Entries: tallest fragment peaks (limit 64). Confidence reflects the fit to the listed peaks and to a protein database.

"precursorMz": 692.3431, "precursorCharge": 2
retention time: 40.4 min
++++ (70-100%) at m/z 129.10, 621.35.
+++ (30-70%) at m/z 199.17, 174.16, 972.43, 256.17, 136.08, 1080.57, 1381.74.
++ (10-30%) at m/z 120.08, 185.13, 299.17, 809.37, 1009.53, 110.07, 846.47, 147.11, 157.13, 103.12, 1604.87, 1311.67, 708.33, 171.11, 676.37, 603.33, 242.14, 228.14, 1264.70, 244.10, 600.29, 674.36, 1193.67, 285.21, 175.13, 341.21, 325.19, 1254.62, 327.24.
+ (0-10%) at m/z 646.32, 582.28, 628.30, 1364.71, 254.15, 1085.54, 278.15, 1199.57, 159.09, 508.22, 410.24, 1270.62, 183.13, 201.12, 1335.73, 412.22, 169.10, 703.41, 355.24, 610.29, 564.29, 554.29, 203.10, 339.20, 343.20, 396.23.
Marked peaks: 136.08 imm Y; 185.13 b2; 299.17 b3; 508.22 y4; 600.29 y10²⁺; 676.37 b6; 708.33 y6; 809.37 y7; 972.43 y8; 1085.54 y9; 1199.57 y10; 1270.62 y11
Likeliest peptide: IANLYTSIDDMK [confident]
Mods: none; Chemical formula: C60H98N14O21S; Calculated monoisotopic mass: 1382.6752 Da; Intensity explained: 21%; Bonds covered: 7 of 11; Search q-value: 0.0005; Neutral mass: 1382.672 Da; Order taken from the database: S7-I8, D9-K12

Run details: Protease used: trypsin.